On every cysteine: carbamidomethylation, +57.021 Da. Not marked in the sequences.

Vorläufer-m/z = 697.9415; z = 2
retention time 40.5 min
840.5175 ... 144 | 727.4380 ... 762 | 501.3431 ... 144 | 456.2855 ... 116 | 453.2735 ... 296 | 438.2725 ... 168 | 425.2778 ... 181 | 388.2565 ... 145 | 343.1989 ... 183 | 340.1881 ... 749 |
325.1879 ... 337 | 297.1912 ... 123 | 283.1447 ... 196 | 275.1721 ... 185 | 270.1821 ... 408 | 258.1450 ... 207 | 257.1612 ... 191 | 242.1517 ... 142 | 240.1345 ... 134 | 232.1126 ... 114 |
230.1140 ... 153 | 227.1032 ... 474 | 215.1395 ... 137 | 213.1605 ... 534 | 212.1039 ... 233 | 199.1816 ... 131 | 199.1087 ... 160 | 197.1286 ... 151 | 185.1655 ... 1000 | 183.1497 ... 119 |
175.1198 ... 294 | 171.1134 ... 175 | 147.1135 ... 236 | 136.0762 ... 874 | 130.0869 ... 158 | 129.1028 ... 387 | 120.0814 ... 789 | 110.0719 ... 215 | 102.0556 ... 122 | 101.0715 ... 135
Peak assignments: y1 +K at 147.1135, y2 +Q at 275.1721, y3 +I at 388.2565, y4 +L at 501.3431, y6 +PE at 727.4380, y7 +L at 840.5175, b2 +VL at 213.1605, b3 +G at 270.1821, y1-H2O at 129.1028, y1-NH3 at 130.0869, y2-H2O at 257.1612, y2-NH3 at 258.1450, a2 at 185.1655, int(GAT-H2O) at 212.1039, int(GAT) at 230.1140, int(LGA) at 242.1517, int(LPE) at 340.1881, int(LGAT) at 343.1989, int(TLLP) at 425.2778, int(LLPE) at 453.2735, immonium Q at 101.0715, immonium E at 102.0556
Top candidate: VLGATLLPELIQK - 0.99
Modified residues: none | Calculated mass: 1393.8545 Da | Explained intensity: 59% | Bonds covered: 8 of 12 | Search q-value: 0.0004 | Protein: Aminopeptidase (NPEPPS, H0V823) | Protein positions: 721-733 | Species: Cavia porcellus | Order not shown by the fragments: V1-L2, A4-L6, P8-E9

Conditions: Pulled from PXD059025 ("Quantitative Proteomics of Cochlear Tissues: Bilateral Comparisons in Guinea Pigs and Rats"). Species in the dataset: Rattus norvegicus and Cavia porcellus. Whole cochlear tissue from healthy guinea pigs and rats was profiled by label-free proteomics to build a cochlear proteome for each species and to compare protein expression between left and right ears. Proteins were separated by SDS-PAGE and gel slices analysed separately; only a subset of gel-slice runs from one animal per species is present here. Sample details: run type: fraction series; material: cochlea (whole tissue); health: healthy; extract: SDS-PAGE in-gel trypsin digest; fraction: gel slice 3. Protease for the digest: trypsin. The measurements used Q Exactive as the mass spectrometer and HCD for fragmentation.